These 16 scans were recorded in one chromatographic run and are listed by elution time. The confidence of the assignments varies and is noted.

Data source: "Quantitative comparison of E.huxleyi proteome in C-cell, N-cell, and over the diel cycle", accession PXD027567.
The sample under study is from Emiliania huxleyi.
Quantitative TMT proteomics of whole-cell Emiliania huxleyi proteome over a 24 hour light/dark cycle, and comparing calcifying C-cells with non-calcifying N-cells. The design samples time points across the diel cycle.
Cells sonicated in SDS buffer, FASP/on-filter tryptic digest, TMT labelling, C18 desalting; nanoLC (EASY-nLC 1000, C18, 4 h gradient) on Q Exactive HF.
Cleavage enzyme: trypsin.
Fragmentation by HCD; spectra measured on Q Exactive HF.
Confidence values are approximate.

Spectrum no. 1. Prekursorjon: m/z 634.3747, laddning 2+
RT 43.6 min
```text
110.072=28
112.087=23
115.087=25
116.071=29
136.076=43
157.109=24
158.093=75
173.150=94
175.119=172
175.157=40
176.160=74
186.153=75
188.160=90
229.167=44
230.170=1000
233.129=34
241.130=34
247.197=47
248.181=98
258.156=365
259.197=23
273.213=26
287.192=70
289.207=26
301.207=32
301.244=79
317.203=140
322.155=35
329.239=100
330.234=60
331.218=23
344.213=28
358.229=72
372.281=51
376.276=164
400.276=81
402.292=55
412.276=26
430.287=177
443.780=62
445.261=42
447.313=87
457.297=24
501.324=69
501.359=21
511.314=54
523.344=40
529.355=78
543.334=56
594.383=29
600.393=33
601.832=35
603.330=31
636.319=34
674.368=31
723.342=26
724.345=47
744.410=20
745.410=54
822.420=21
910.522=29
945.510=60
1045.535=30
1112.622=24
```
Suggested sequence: (+229.16)-QSGTAAFK(+229.16)
Estimated confidence: 0.90
Alternative assignments: nothing close
Fragment matches: y1 (376.28) | y2 (523.34) | y3 (594.38) | y7 (910.52) | b1 (358.23) | b2 (445.26) | b4 (603.33) | b5 (674.37) | b6 (745.41) | a1 (330.23) | cleaved tag (230.17)

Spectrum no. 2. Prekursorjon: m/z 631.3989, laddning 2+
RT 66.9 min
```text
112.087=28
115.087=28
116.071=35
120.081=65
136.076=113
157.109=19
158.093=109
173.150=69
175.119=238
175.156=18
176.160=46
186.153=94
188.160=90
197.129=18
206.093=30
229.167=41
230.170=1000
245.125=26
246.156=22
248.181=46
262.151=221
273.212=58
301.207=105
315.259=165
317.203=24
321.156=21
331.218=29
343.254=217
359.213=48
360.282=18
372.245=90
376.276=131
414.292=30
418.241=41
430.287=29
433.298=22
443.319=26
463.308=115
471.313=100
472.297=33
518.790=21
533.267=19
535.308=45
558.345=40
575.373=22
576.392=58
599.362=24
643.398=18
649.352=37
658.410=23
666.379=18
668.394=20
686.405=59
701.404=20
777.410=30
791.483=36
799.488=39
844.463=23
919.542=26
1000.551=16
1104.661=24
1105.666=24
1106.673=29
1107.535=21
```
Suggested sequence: (+229.16)-LQSQLSK(+229.16)
Estimated confidence: 0.65
Alternative assignments: (+229.16)-LQSQISK(+229.16) (0.35)
The I/L forms fit the peaks equally well.
Fragment matches, assuming the first: y1 (376.28) | y2 (463.31) | y3 (576.39) | y5 (791.48) | y6 (919.54) | b1 (343.25) | b2 (471.31) | b3 (558.35) | b4 (686.41) | b5 (799.49) | b4-H2O (668.39) | a1 (315.26) | a2 (443.32) | a4 (658.41) | cleaved tag (230.17)

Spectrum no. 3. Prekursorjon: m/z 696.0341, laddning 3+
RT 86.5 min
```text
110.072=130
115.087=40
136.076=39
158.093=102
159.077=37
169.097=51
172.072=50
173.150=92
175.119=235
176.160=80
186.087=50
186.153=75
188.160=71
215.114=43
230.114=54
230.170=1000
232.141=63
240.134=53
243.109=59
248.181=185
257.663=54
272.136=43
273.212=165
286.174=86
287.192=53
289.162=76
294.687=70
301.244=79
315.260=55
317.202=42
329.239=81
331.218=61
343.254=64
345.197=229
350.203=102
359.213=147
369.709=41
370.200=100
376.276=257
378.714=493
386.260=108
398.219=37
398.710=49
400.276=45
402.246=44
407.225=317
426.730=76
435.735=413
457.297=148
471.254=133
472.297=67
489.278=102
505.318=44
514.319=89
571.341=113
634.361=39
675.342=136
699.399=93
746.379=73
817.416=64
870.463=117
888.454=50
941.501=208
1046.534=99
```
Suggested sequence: (+229.16)-GVAGGQGGGAVSAAAAGESLGGR
Estimated confidence: 0.99
Alternative assignments: nothing close
Fragment matches: y1 (175.12) | y2 (232.14) | y3 (289.16) | y4 (402.25) | y5 (489.28) | y7 (675.34) | y8 (746.38) | y9 (817.42) | y10 (888.45) | b1 (287.19) | b2 (386.26) | b3 (457.30) | b4 (514.32) | b5 (571.34) | b6 (699.40) | b9 (870.46) | b10 (941.50) | y1-NH3 (158.09) | y2-NH3 (215.11) | y3-NH3 (272.14) | int(GGG) (172.07) | int(AGG) (186.09) | int(SAA) (230.11) | int(GGQ) (243.11) | cleaved tag (230.17)

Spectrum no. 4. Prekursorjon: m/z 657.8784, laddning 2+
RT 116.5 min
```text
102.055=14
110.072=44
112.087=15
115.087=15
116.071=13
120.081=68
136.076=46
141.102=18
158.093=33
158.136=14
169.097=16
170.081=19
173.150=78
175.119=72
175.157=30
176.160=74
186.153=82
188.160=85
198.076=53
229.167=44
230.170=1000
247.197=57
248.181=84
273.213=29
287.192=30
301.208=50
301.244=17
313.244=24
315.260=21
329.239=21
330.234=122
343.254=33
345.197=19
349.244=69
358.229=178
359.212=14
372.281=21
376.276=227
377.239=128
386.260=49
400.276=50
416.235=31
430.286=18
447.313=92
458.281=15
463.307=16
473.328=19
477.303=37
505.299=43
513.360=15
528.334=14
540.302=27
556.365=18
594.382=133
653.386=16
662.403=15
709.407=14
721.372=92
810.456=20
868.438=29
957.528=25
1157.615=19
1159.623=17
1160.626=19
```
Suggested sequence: (+229.16)-QFTDFAK(+229.16)
Estimated confidence: 0.99
Alternative assignments: nothing close
Fragment matches: y1 (376.28) | y2 (447.31) | y3 (594.38) | y4 (709.41) | y5 (810.46) | y6 (957.53) | b1 (358.23) | b2 (505.30) | b4 (721.37) | b5 (868.44) | y2-NH3 (430.29) | a1 (330.23) | a2 (477.30) | immonium F (120.08) | cleaved tag (230.17)

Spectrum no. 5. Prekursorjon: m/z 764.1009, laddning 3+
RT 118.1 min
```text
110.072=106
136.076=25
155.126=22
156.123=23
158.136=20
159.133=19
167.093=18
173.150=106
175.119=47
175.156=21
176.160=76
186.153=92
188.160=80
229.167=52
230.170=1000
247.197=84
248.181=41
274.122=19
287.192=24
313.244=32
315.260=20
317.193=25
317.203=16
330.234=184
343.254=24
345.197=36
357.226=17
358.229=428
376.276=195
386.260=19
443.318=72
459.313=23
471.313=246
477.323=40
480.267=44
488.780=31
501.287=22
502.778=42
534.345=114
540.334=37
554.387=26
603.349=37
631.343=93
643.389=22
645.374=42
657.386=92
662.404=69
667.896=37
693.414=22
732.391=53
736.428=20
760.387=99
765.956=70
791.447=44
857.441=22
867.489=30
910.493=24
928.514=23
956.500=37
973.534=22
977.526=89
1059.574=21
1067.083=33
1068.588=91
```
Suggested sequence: (+229.16)-QLC(+57.02)EPVK(+229.16)WEQGTK(+229.16)
Estimated confidence: 0.99
Alternative assignments: nothing close
Fragment matches: y1 (376.28) | y2 (477.32) | y3 (534.35) | y4 (662.40) | y5 (791.45) | y6 (977.53) | y7²⁺ (667.90) | y9²⁺ (765.96) | y11²⁺ (910.49) | b1 (358.23) | b2 (471.31) | b3 (631.34) | b4 (760.39) | b5 (857.44) | b6 (956.50) | b7²⁺ (657.39) | y2-H2O (459.31) | y4-NH3 (645.37) | a1 (330.23) | a2 (443.32) | a3 (603.35) | a4 (732.39) | a6 (928.51) | int(LC(+57.02)) (274.12) | int(PVK(+229.16)) (554.39) | cleaved tag (230.17)

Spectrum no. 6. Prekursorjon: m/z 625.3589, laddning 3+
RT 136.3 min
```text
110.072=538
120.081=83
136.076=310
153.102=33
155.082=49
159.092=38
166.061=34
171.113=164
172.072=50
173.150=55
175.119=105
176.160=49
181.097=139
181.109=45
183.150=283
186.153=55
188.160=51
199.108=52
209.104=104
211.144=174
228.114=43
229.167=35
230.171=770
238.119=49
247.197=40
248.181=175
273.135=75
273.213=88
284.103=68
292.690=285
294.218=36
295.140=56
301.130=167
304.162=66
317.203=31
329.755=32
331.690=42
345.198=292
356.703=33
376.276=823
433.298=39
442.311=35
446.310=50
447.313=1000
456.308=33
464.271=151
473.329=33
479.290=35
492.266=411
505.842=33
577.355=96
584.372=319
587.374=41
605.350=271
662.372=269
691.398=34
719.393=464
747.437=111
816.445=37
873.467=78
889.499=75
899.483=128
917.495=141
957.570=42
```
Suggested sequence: (+229.16)-DFIGGPTPLYHAK(+229.16)
Estimated confidence: 0.99
Alternative assignments: nothing close
Fragment matches: y1 (376.28) | y2 (447.31) | y3 (584.37) | y3²⁺ (292.69) | y4 (747.44) | y6 (957.57) | y6²⁺ (479.29) | b1 (345.20) | b2 (492.27) | b3 (605.35) | b4 (662.37) | b5 (719.39) | b6 (816.45) | b7 (917.50) | b7-H2O (899.48) | a1 (317.20) | a2 (464.27) | a3 (577.36) | a5 (691.40) | a7 (889.50) | int(GP) (155.08) | int(IG) (171.11) | int(PT-H2O) (181.10) | int(HA-CO) (181.11) | int(PL-CO) (183.15) | int(PT) (199.11) | int(HA) (209.10) | int(PL) (211.14) | int(YH-CO) (273.14) | int(YH) (301.13) | immonium H (110.07) | immonium F (120.08) | immonium Y (136.08) | cleaved tag (230.17)

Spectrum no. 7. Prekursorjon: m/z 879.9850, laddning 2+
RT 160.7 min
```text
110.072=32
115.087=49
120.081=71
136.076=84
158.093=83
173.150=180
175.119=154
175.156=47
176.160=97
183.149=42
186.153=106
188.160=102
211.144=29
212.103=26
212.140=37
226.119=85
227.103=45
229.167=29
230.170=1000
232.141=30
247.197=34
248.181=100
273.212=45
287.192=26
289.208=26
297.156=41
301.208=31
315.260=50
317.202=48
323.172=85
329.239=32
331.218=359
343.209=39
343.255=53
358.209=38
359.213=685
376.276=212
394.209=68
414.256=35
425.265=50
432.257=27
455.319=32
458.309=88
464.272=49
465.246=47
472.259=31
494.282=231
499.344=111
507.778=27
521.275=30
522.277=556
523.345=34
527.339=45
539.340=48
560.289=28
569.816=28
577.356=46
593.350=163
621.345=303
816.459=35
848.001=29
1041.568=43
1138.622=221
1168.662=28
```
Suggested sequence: (+229.16)-EYVPPQAASELLGR
Estimated confidence: 0.99
Alternative assignments: nothing close
Fragment matches: y1 (175.12) | y2 (232.14) | y4 (458.31) | y8 (816.46) | y10 (1041.57) | y11 (1138.62) | y11²⁺ (569.82) | b1 (359.21) | b2 (522.28) | b3 (621.35) | y1-NH3 (158.09) | a1 (331.22) | a2 (494.28) | a3 (593.35) | int(PQ) (226.12) | int(PQA) (297.16) | int(PPQ) (323.17) | int(PPQA) (394.21) | int(PPQAA) (465.25) | immonium Y (136.08) | cleaved tag (230.17)

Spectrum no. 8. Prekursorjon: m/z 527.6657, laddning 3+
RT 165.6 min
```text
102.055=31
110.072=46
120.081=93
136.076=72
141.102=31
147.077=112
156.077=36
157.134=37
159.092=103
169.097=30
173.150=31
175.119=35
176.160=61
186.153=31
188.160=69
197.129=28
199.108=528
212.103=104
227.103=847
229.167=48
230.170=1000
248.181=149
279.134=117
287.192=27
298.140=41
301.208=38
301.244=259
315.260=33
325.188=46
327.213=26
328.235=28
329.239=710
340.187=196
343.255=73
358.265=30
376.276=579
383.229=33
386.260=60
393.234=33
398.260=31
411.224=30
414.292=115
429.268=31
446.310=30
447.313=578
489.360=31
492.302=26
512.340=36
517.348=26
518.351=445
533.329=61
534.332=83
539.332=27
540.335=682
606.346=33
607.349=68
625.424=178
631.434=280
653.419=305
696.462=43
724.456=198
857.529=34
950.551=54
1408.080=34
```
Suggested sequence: (+229.16)-VPNLAPELAAK(+229.16)
Estimated confidence: 0.99
Alternative assignments: nothing close
Fragment matches: y1 (376.28) | y2 (447.31) | y3 (518.35) | y4 (631.43) | y6 (857.53) | y6²⁺ (429.27) | b1 (329.24) | b3 (540.34) | b4 (653.42) | b5 (724.46) | b7 (950.55) | y1-H2O (358.27) | a1 (301.24) | a3 (512.34) | a4 (625.42) | a5 (696.46) | int(AP-CO) (141.10) | int(AP) (169.10) | int(PE-CO) (199.11) | int(PN) (212.10) | int(PE) (227.10) | int(APE) (298.14) | int(PNL) (325.19) | int(PEL) (340.19) | int(LAPE) (411.22) | immonium E (102.06) | cleaved tag (230.17)

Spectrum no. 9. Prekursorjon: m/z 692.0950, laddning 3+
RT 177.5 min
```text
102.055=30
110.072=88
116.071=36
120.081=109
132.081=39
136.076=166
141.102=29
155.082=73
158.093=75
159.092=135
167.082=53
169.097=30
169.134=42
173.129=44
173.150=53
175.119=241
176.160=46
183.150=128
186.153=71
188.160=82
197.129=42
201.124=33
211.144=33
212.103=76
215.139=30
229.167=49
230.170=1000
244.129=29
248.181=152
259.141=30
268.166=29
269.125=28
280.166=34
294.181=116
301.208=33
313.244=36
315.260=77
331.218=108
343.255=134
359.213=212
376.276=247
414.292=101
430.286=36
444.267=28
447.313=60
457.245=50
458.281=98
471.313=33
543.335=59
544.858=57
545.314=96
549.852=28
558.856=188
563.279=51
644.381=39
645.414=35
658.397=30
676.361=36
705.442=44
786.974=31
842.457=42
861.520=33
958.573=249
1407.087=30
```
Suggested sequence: (+229.16)-EVSITK(+229.16)PPVYLLTR
Estimated confidence: 0.99
Alternative assignments: nothing close
Fragment matches: y1 (175.12) | y7 (861.52) | y8 (958.57) | b1 (359.21) | b2 (458.28) | b3 (545.31) | b4 (658.40) | b6²⁺ (558.86) | b9²⁺ (705.44) | b10²⁺ (786.97) | y1-NH3 (158.09) | y2-NH3 (259.14) | b6-H2O²⁺ (549.85) | a1 (331.22) | a2 (430.29) | int(PPV) (294.18) | int(PPVY) (457.25) | immonium E (102.06) | immonium Y (136.08) | cleaved tag (230.17)

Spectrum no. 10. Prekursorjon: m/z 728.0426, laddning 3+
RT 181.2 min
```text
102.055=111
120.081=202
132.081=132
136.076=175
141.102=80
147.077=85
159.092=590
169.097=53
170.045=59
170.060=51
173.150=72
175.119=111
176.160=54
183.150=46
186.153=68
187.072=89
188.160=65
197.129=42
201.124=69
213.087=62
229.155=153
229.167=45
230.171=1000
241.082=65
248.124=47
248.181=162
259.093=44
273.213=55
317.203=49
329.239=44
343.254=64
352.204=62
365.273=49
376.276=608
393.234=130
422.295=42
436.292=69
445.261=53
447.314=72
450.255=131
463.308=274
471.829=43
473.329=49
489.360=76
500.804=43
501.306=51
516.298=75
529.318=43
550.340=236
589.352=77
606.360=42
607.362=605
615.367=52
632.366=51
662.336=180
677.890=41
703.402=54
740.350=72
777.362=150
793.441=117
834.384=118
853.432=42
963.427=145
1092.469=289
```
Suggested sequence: (+229.16)-YGPDDGEELALWGSSK(+229.16)
Estimated confidence: 0.99
Alternative assignments: nothing close
Fragment matches: y1 (376.28) | y2 (463.31) | y3 (550.34) | y4 (607.36) | y5 (793.44) | b1 (393.23) | b2 (450.26) | b4 (662.34) | b5 (777.36) | b6 (834.38) | b7 (963.43) | b8 (1092.47) | y4-H2O (589.35) | int(GE) (187.07) | int(PD) (213.09) | int(EE-H2O) (241.08) | int(EE) (259.09) | immonium E (102.06) | immonium Y (136.08) | immonium W (159.09) | cleaved tag (230.17)

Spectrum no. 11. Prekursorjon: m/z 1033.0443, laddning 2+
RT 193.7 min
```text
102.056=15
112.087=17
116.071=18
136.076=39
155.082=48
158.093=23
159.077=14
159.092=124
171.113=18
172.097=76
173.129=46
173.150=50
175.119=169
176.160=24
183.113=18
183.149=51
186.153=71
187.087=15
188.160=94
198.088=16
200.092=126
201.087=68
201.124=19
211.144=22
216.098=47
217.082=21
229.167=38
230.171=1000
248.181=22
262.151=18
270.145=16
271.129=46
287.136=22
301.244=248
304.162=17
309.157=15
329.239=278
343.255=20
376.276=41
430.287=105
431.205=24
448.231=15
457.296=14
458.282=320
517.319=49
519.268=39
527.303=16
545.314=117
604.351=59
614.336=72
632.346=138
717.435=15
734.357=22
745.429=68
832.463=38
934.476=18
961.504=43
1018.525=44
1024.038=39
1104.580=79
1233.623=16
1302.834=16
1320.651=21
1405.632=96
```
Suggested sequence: (+229.16)-VESSLSEGLSLSQAWSR
Estimated confidence: 0.99
Alternative assignments: nothing close
Fragment matches: y1 (175.12) | y2 (262.15) | y3 (448.23) | y4 (519.27) | y6 (734.36) | y8 (934.48) | y10 (1104.58) | y11 (1233.62) | y12 (1320.65) | b1 (329.24) | b2 (458.28) | b3 (545.31) | b4 (632.35) | b5 (745.43) | b6 (832.46) | b7 (961.50) | b8 (1018.53) | y1-NH3 (158.09) | y3-NH3 (431.21) | b3-H2O (527.30) | b4-H2O (614.34) | a1 (301.24) | a2 (430.29) | a3 (517.32) | a4 (604.35) | a5 (717.44) | precursor-H2O²⁺ (1024.04) | int(GL) (171.11) | int(SL-CO) (173.13) | int(SL-H2O) (183.11) | int(SQ-H2O) (198.09) | int(SL) (201.12) | int(SQ) (216.10) | int(ES) (217.08) | int(SQA) (287.14) | immonium E (102.06) | immonium R-NH3 (112.09) | immonium W (159.09) | cleaved tag (230.17)

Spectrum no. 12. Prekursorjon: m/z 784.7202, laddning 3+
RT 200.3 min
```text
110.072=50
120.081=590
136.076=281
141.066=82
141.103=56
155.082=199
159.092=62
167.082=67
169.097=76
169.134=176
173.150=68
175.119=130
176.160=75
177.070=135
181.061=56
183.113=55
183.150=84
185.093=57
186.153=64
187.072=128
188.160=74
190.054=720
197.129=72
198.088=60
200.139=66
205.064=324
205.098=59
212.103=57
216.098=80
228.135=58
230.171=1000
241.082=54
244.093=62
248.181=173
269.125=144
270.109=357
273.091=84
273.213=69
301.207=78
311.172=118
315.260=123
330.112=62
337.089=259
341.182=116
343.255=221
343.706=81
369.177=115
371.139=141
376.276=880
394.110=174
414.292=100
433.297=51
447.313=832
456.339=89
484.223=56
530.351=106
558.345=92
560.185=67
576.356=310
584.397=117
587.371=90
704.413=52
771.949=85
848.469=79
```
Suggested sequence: (+42.01)-M(+15.99)M(+15.99)GPSLGPVNLFGEGSQEAK(+229.16)
Estimated confidence: 0.90
Alternative assignments: nothing close
Fragment matches: y1 (376.28) | y2 (447.31) | y3 (576.36) | y4 (704.41) | y6 (848.47) | b1 (190.05) | b2 (337.09) | b3 (394.11) | y3-H2O (558.35) | y4-H2O²⁺ (343.71) | b2-CH4SO (273.09) | b3-CH4SO (330.11) | b5-H2O (560.19) | int(GEG) (244.09) | int(PVN) (311.17) | immonium F (120.08) | cleaved tag (230.17)

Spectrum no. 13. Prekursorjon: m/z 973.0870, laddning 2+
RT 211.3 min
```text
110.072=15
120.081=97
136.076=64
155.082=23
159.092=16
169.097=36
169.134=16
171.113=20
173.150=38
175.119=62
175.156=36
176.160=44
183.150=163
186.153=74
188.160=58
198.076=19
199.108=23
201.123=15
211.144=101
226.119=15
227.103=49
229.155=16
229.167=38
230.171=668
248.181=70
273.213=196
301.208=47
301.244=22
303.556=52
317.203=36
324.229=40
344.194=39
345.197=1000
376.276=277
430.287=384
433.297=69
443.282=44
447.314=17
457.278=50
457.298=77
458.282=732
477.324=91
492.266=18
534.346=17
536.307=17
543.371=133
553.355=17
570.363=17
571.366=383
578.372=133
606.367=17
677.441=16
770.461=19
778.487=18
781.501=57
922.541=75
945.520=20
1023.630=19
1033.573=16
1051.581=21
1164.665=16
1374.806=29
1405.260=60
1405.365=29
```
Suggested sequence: (+229.16)-DLLPLLEGSTVTTK(+229.16)
Estimated confidence: 0.99
Alternative assignments: nothing close
Fragment matches: y1 (376.28) | y2 (477.32) | y3 (578.37) | y4 (677.44) | y5 (778.49) | y7 (922.54) | y8 (1051.58) | y9 (1164.67) | y11 (1374.81) | b1 (345.20) | b2 (458.28) | b3 (571.37) | b5 (781.50) | b7 (1023.63) | y8-H2O (1033.57) | b3-H2O (553.36) | a1 (317.20) | a2 (430.29) | a3 (543.37) | int(LP-CO) (183.15) | int(TV) (201.12) | int(LP) (211.14) | int(LLP) (324.23) | cleaved tag (230.17)

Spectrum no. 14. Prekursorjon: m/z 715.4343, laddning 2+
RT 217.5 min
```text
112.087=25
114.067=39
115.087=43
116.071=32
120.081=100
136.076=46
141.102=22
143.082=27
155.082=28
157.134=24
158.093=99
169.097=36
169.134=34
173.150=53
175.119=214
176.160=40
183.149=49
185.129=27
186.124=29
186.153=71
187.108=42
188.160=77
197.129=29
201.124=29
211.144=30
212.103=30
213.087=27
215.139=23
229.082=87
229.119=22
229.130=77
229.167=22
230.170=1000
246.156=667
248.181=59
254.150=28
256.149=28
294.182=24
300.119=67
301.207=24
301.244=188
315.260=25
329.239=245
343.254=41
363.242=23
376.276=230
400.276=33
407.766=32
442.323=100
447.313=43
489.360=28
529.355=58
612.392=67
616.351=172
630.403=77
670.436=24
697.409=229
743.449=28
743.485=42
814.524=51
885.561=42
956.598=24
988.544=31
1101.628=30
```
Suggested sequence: (+229.16)-VLSTLAAALDAR
Estimated confidence: 0.99
Alternative assignments: nothing close
Fragment matches: y1 (175.12) | y2 (246.16) | y10 (988.54) | y11 (1101.63) | b1 (329.24) | b2 (442.32) | b3 (529.36) | b4 (630.40) | b5 (743.49) | b6 (814.52) | b7 (885.56) | b8 (956.60) | y1-NH3 (158.09) | y2-NH3 (229.13) | b4-H2O (612.39) | a1 (301.24) | int(AA-CO) (115.09) | int(AA) (143.08) | int(LA-CO) (157.13) | int(LA) (185.13) | int(TL-H2O) (197.13) | int(LS) (201.12) | int(TL) (215.14) | int(LD) (229.12) | immonium R-NH3 (112.09) | cleaved tag (230.17)

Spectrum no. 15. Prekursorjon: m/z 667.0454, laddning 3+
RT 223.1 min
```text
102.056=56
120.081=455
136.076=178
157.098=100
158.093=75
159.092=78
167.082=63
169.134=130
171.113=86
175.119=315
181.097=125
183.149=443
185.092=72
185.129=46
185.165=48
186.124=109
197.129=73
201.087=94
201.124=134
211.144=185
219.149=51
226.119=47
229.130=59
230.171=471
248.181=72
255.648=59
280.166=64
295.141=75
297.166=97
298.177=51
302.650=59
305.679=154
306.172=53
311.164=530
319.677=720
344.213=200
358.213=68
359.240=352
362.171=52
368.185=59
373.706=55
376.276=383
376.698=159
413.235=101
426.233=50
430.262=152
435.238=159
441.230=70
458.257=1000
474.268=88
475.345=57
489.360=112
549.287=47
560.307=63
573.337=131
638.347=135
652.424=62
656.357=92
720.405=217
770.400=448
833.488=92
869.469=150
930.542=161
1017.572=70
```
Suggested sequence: (+229.16)-NNPTNVLSPLFVDLAR
Estimated confidence: 0.99
Alternative assignments: nothing close
Fragment matches: y1 (175.12) | y3 (359.24) | y4 (474.27) | y5 (573.34) | y6 (720.41) | y7 (833.49) | y8 (930.54) | y9 (1017.57) | b1 (344.21) | b2 (458.26) | b4 (656.36) | b5 (770.40) | b6 (869.47) | y1-NH3 (158.09) | y2-NH3 (229.13) | b2-NH3 (441.23) | b4-H2O (638.35) | a2 (430.26) | int(SP-CO) (157.10) | int(SP-H2O) (167.08) | int(PL-CO) (183.15) | int(SP) (185.09) | int(LA) (185.13) | int(LS) (201.12) | int(PL) (211.14) | int(LSP-H2O) (280.17) | int(LSP) (298.18) | int(PLF) (358.21) | int(FVD) (362.17) | immonium F (120.08) | cleaved tag (230.17)

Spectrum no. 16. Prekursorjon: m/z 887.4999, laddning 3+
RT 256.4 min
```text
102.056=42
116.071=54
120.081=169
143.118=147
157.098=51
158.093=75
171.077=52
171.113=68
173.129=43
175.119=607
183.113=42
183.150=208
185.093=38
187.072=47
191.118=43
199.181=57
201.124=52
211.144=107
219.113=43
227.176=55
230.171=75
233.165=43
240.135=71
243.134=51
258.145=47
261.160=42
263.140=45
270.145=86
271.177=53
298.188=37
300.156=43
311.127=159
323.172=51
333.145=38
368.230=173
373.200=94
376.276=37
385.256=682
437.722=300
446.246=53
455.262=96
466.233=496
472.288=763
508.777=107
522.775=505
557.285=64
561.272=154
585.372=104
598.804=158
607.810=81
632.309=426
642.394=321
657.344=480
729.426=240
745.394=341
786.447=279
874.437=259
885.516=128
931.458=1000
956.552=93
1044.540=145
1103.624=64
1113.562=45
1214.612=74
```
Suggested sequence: (+229.16)-TDDALEGISTVLLFAVGSGISPIR
Estimated confidence: 0.99
Alternative assignments: nothing close
Fragment matches: y1 (175.12) | y3 (385.26) | y4 (472.29) | y5 (585.37) | y6 (642.39) | y7 (729.43) | y8 (786.45) | y9 (885.52) | y10 (956.55) | y11 (1103.62) | b2 (446.25) | b3 (561.27) | b4 (632.31) | b5 (745.39) | b6 (874.44) | b7 (931.46) | b8 (1044.54) | y1-NH3 (158.09) | y2-NH3 (271.18) | y3-NH3 (368.23) | y4-NH3 (455.26) | b9-H2O (1113.56) | b10-H2O (1214.61) | int(GI-CO) (143.12) | int(VG) (157.10) | int(GI) (171.11) | int(IS-CO) (173.13) | int(IS-H2O) (183.11) | int(PI-CO) (183.15) | int(SP) (185.09) | int(DA) (187.07) | int(FA-CO) (191.12) | int(LL-CO) (199.18) | int(IS) (201.12) | int(PI) (211.14) | int(FA) (219.11) | int(LL) (227.18) | int(LF-CO) (233.17) | int(GIS-H2O) (240.14) | int(LE) (243.13) | int(GIS) (258.15) | int(LF) (261.16) | int(DAL) (300.16) | immonium E (102.06) | immonium F (120.08) | cleaved tag (230.17)